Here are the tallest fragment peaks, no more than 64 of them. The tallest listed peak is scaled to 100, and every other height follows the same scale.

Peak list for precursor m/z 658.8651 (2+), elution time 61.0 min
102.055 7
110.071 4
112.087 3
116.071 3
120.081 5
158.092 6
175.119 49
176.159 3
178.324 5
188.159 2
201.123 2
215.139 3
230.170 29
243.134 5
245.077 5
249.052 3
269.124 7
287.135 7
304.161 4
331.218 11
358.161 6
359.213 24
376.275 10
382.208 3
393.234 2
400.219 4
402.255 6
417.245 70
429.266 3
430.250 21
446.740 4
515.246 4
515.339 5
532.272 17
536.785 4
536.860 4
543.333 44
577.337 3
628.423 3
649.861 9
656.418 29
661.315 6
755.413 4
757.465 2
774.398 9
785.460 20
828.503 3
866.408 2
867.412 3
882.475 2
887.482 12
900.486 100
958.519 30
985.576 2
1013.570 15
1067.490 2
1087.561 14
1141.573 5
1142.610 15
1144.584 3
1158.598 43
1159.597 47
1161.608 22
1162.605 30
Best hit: [TMT6plex]-EALIQ[Deamidated]DLER
Match confidence: 99%
Molecular formula: C54[13C]4H98N13[15N]O20
Precursor error: -2.3 ppm
Explained intensity: 70%
Taxon: Mus musculus
Measured neutral mass: 1315.716 Da
Residues whose order the peaks leave open: none
Fragment annotation: 900.486 [b6]; 417.245 [y3]; 175.119 [y1]; 543.333 [b3]; 958.519 [y8]; 656.418 [b4]; 230.170 [intact tag]; 359.213 [b1]; 430.250 [b2]; 785.460 [b5]; 532.272 [y4]; 1142.610 [b8]; 1013.570 [b7]; 887.482 [y7]; 331.218 [a1]; 774.398 [y6]; 649.861 [prec-H2O++]; 102.055 [immonium E]; 287.135 [y2-NH3]; 661.315 [y5]; 158.092 [y1-NH3]; 358.161 [internal IQ[Deamidated]D]; 402.255 [a2]; 243.134 [internal IQ[Deamidated]]; 515.339 [a3]; 245.077 [internal Q[Deamidated]D]; 400.219 [y3-NH3]; 515.246 [y4-NH3]; 304.161 [y2]; 112.087 [immonium R-NH3]; 628.423 [a4]; 215.139 [internal IQ[Deamidated]-CO]; 757.465 [a5]; 985.576 [a7]; 882.475 [b6-H2O]

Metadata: Sample from Mus musculus. Sample conditions: strain: C57BL/6J; material: quadriceps muscle; extract: TiO2 phosphopeptide enrichment (acetyl-lysine flow-through); sex: female; mixed groups: young, aged, aged + Corylin, pooled reference. For digestion, trypsin was used. Instrument used: Orbitrap Fusion Lumos.